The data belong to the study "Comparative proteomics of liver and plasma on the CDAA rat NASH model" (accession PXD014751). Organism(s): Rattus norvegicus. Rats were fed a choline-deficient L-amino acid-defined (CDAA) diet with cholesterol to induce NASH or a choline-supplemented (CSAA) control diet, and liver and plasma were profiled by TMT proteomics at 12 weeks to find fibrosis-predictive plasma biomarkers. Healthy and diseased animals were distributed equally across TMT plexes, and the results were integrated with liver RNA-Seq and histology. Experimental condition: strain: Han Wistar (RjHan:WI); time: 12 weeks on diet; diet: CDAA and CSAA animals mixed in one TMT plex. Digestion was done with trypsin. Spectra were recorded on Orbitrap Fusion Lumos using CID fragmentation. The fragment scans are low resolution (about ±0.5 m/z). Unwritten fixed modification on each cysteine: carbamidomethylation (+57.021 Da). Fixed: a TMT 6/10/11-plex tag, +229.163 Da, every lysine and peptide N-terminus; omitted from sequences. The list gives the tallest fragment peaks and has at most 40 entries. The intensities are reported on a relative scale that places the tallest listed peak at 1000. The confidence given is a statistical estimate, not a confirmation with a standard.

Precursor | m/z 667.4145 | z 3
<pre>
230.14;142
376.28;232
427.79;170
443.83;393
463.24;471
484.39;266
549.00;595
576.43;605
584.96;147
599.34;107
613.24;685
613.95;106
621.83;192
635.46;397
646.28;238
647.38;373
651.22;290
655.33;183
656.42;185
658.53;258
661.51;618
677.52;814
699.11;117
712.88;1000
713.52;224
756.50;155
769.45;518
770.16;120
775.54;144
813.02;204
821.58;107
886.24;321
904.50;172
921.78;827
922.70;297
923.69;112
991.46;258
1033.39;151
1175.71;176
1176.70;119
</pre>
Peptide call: KGPLLEEQALSK (99%)
Bonds covered: 8 of 11
Precursor neutral mass: 1999.222 Da
Termini: one end was not made by the enzyme
Residues whose order the peaks leave open: K1-L4
Fragment assignments:
- y1, 376.28
- y2, 463.24
- y3, 576.43
- y4, 647.38
- y5, 775.54
- y6, 904.50
- y7, 1033.39
- b4²⁺, 427.79
- b5²⁺, 484.39
- b6²⁺, 549.00
- b7²⁺, 613.24
- b8²⁺, 677.52
- b9²⁺, 712.88
- b10²⁺, 769.45
- b11²⁺, 813.02
- prec-H2O³⁺, 661.51